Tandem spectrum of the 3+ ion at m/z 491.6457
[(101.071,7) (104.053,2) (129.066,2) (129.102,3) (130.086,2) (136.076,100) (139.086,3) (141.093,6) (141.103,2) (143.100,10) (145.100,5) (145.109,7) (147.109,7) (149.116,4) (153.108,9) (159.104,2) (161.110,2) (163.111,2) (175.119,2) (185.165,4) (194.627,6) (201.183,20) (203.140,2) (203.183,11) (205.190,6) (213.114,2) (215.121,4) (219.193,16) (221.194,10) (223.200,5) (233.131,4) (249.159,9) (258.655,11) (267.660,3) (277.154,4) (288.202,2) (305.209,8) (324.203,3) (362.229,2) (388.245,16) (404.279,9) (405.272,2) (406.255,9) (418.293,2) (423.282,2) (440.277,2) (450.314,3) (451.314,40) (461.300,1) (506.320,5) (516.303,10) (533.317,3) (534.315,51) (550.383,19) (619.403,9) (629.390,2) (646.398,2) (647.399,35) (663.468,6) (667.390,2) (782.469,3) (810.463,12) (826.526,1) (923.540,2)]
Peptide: (itraq8)-TQIYLVK(itraq8)
Conf.: high
Competing matches: none found
Molecular formula: C55[13C]14H117N15[15N]2O17
Theoretical neutral mass: 1471.9224 Da
Mass error: -4.8 ppm
Explained intensity: 60%
Protein: Uncharacterized protein (MAE_22790, B0JG96)
Residues the ladder does not order: none
Explained peaks: 136.076 Y immonium | 534.315 b_2 | 451.314 y_1 | 647.399 b_3 | 550.383 y_2 | 810.463 b_4 | 516.303 b_2-H2O | 619.403 a_3 | 406.255 b_1 | 249.159 internal IY-CO | 305.209 cleaved tag | 101.071 Q immonium | 663.468 y_3 | 506.320 a_2 | 277.154 internal IY | 782.469 a_4 | 923.540 b_5 | 629.390 b_3-H2O | 826.526 y_4

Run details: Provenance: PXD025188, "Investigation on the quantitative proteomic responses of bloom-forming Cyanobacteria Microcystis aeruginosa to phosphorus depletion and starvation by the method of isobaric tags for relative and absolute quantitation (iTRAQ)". In terms of species, the sample is from Microcystis aeruginosa. The study asks how phosphorus limitation changes the proteome of the bloom-forming cyanobacterium Microcystis aeruginosa FACHB-905 and its microcystin production. Cultures were grown for 7 days at 5.4, 0.054 or 0 mg/L phosphorus, and biological replicates were combined in one 8-plex iTRAQ experiment. The runs are the 15 SCX fractions of that single labelled mixture. Sample conditions: strain: FACHB-905; material: cells; medium: BG-11 with varied phosphorus; time: 7 days; mixed conditions: phosphorus 5.4 mg/L (2 replicates), 0.054 mg/L (3 replicates), 0 mg/L (3 replicates); fraction: SCX fraction 7. Digested with trypsin. Recorded with HCD fragmentation (instrument: Q Exactive HF).